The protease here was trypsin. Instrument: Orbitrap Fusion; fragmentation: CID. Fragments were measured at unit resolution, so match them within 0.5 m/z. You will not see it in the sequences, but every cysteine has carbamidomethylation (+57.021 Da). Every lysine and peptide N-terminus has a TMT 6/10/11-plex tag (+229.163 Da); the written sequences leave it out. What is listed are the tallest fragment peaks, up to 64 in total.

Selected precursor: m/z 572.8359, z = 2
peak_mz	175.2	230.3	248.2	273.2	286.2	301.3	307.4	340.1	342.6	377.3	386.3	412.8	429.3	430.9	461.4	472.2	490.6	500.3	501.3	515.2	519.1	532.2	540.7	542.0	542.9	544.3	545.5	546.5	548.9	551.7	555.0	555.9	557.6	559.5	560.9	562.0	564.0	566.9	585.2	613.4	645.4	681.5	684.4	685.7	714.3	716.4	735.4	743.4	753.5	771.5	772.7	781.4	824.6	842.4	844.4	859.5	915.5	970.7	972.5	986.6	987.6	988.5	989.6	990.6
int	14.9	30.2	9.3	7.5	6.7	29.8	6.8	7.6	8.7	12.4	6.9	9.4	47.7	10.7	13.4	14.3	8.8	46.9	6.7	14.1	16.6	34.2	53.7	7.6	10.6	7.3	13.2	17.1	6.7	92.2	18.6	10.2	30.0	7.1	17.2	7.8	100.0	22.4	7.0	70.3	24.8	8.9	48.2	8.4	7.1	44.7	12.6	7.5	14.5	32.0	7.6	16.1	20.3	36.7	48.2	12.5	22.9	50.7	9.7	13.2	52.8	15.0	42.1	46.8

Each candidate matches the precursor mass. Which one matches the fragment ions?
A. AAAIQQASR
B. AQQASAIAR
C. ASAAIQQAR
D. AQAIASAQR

D fits best. The b and y ions that match come to 7 for A, 7 for B, 5 for C and 14 for D.

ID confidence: almost certain, 99%
Ions assigned: parent-18^2 (564.0), b4 (613.4), b8 (970.7), b5 (684.4), y8 (844.4), b2 (429.3), b3 (500.3), y7 (716.4), b7 (842.4), y5 (532.2), b6 (771.5), b1 (301.3), y6 (645.4), b7-18 (824.6), y1 (175.2), b6-18 (753.5), a3 (472.2), y5-17 (515.2), y4 (461.4), a1 (273.2), y2-17 (286.2), b3 iso1 (501.3)